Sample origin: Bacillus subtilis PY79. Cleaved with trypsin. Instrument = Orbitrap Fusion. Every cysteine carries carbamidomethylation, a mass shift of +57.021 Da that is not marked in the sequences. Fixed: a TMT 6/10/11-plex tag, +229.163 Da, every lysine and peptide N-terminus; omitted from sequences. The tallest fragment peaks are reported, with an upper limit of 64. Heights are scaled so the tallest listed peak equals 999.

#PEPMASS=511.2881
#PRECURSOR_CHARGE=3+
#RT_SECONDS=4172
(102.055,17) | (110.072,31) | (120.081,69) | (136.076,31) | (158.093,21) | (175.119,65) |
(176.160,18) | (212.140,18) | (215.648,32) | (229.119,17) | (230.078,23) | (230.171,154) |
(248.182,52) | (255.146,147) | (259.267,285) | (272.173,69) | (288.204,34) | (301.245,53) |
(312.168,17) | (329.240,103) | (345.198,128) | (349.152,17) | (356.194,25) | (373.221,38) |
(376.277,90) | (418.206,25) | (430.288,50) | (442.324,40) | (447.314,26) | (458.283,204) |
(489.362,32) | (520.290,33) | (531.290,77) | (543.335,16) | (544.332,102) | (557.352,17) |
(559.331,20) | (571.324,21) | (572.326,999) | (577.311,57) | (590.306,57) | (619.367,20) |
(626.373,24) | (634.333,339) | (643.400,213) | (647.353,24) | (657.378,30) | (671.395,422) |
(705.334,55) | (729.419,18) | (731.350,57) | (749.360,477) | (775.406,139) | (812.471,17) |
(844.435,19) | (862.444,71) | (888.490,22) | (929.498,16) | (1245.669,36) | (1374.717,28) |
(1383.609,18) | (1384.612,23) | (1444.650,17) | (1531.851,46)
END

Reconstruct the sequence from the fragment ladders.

The precursor at m/z 511.2881, charge 3+, has a neutral mass of 1530.842 Da.

y ladder, starting at 19.018 for water plus a proton, read from the C-terminus:
y1 175.119: +156.101 = R
y2 272.173: +97.054 = P
y3 373.221: +101.048 = T
y4 520.290: +147.069 = F
y5 577.311: +57.021 = G
y6 634.333: +57.022 = G
What remains between the final y ion and the whole peptide (MH+)? 897.52 = a gap that this step does not resolve

b ions in order from the N-terminus, measured from a proton (1.007):
b1 345.198: +344.191 = D with the terminal +229.16
b2 458.283: +113.085 = L/I
b3 572.326: +114.043 = N
b4 671.395: +99.069 = V

Joining the ladders at b 671.395 and y 634.333: 227.13 = possibly A + R, or L/I + N, or Q + V (order not shown)

These singly charged ions give only part of the sequence: DLNV[gap 227.13]GGFTPR. Leu and Ile weigh the same, so both are written L.

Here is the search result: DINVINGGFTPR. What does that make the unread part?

- IN: calculated 227.127, observed 227.13
The peptide's calculated mass is 1530.836 Da.

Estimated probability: 99%
Ions assigned:
175.119: y1
272.173: y2
373.221: y3
520.290: y4
577.311: y5
634.333: y6
345.198: b1
458.283: b2
572.326: b3
671.395: b4
158.093: y1-NH3
255.146: y2-NH3
356.194: y3-NH3
731.350: y7-NH3
844.435: y8-NH3
430.288: a2
544.332: a3
643.400: a4
1531.851: precursor
120.081: Imm-F
230.171: intact tag
Probable second peptide in the scan: DLTTDLIINER, charge 3, m/z 511.29; its peaks: y3 418.206, y4 531.290, b3 559.331, b5 775.406, b6 888.490